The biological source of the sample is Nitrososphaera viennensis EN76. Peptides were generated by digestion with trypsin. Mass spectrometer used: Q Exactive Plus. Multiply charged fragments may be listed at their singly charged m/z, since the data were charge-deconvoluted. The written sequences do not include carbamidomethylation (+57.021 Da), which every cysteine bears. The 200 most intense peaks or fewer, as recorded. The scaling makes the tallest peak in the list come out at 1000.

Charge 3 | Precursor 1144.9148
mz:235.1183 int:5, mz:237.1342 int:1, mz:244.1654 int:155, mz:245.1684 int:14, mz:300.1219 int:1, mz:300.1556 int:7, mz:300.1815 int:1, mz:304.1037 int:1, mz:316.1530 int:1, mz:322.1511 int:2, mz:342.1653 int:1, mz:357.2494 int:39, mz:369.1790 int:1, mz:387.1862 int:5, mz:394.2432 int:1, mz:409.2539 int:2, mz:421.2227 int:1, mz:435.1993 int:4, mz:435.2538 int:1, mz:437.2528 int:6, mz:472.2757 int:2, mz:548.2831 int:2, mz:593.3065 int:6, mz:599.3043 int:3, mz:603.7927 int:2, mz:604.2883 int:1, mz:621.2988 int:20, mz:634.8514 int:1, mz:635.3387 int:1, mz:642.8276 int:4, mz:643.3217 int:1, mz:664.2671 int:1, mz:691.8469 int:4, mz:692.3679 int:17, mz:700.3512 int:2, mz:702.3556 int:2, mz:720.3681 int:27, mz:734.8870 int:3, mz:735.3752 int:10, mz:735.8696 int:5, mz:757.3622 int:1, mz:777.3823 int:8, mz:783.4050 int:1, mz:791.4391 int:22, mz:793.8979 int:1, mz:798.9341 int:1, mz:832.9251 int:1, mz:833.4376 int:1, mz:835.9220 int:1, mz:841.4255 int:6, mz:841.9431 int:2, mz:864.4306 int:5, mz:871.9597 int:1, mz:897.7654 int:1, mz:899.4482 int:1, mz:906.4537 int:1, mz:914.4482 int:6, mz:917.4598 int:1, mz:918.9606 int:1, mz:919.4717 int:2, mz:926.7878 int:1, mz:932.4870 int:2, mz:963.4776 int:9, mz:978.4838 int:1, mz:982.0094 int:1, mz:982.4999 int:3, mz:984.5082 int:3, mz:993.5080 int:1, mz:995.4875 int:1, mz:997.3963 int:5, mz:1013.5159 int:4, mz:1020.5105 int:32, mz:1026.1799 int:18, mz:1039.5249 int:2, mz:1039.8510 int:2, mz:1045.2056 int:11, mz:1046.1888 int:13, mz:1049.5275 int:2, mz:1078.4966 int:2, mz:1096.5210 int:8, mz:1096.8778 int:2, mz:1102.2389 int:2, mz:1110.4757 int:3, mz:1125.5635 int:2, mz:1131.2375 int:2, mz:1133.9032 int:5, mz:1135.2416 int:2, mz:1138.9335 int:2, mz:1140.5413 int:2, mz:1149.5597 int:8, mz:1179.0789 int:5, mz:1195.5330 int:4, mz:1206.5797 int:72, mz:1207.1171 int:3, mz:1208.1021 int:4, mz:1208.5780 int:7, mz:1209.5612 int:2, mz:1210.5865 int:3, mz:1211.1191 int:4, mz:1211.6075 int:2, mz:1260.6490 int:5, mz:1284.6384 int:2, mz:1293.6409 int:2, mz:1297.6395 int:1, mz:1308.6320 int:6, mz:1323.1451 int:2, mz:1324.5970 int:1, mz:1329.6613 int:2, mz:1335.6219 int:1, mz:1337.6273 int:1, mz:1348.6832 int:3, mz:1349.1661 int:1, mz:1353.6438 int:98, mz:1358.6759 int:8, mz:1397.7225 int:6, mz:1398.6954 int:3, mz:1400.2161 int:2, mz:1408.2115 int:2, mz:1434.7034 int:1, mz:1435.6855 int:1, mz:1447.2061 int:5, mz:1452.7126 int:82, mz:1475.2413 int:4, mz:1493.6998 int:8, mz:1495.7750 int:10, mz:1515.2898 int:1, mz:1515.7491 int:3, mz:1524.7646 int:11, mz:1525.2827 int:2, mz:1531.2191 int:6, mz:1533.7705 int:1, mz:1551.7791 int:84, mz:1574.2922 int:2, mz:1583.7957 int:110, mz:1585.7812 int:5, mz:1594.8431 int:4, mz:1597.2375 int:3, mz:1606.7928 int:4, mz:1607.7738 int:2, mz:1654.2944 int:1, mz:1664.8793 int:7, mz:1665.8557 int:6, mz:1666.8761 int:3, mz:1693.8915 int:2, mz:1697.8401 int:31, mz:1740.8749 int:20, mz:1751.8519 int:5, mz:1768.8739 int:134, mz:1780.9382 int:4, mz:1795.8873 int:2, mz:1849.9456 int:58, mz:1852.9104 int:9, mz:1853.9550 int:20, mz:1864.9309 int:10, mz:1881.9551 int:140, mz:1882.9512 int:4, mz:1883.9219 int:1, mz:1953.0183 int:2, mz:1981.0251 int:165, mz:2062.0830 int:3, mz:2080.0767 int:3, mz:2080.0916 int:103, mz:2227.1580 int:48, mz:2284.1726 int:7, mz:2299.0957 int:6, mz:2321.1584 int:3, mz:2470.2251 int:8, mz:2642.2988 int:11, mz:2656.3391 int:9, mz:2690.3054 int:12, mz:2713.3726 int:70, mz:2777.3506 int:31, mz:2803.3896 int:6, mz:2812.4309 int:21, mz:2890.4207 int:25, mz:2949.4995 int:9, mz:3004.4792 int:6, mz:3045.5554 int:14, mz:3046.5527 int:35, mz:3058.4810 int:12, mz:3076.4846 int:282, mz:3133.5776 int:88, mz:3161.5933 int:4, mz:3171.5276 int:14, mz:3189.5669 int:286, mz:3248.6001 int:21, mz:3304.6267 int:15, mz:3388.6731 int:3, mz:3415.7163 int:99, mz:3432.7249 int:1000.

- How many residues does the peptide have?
  Number of residues: 32.

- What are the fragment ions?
  int(PH) 235.12
int(HV) 237.13
y2 244.17
y2 13C 245.17
b3 300.16
int(LDS) 316.15
int(SPH) 322.15
y3 357.25
b4-18 369.18
b4 387.19
int(DRY) 435.20
y4 472.28
int(RYDI) 548.28
a6 593.31
y11^2 603.79
b6 621.30
b12^2 634.85
y5 635.34
a7 692.37
b7-18 702.36
b7 720.37
b14^2 734.89
b8 777.38
y6 791.44
b9 914.45
b19-18^2 982.01
b19-17^2 982.50
b10 1013.52
y9 1020.51
y10 1149.56
y11 1206.58
b23^2 1207.12
y12-18 1335.62
y25-17^2 1348.68
y12 1353.64
b13 1397.72
y13-18 1434.70
y13-17 1435.69
y13 1452.71
y27^2 1475.24
y14-18 1533.77
y14 1551.78
b15 1583.80
b16 1697.84
a17 1740.87
b17-17 1751.85
b17 1768.87
y17 1849.95
a18 1853.96
b18-17 1864.93
b18 1881.96
b18 13C 1882.95
a19 1953.02
b19 1981.03
b20-18 2062.08
b20 2080.09
b21 2227.16
b22 2284.17
y21 2321.16
b24 2470.23
b26 2642.30
y24 2656.34
y25 2713.37
y26 2812.43
y27 2949.50
y28 3046.55
b29-18 3058.48
b29 3076.48
y29 3133.58
a30 3161.59
b30 3189.57
y30 3248.60
precursor 3432.72

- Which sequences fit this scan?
  ALDSPHVGHVVREADNAIVVFGEGGDRYDIPK
Estimated confidence: high

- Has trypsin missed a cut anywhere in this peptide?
  Count: 2. Location: after R12 and R27.

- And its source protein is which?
  Uncharacterized protein (NVIE_010650, A0A060HNZ6), residues 13 to 44.